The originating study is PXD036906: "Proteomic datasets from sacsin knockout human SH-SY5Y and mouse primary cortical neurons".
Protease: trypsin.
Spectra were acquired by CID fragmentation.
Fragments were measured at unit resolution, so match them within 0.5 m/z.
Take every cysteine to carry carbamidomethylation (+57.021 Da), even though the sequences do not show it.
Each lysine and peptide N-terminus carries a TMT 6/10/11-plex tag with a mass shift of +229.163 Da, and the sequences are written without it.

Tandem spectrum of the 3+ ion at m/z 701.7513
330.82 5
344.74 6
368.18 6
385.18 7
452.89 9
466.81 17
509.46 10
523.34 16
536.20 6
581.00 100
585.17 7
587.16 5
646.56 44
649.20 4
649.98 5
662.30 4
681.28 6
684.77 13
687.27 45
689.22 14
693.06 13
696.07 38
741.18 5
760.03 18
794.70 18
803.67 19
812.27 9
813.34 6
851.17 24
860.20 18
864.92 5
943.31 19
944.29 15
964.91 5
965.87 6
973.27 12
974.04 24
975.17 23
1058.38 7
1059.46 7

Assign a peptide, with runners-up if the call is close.
KTPFIDMLNSLPLR
Match confidence: secure

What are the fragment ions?
b2++ = 344.74 | y3-NH3+ = 368.18 | y3+ = 385.18 | b4++ = 466.81 | b5++ = 523.34 | b6++ = 581.00 | y5+ = 585.17 | b1+ = 587.16 | b7++ = 646.56 | y6-H2O+ = 681.28 | b9++ = 760.03 | b10++ = 803.67 | y7+ = 812.27 | y7+ isotope = 813.34 | b11-H2O++ or b11-NH3++ = 851.17 | b11++ = 860.20 | y8+ = 943.31 | b13++ = 964.91 | y9+ = 1058.38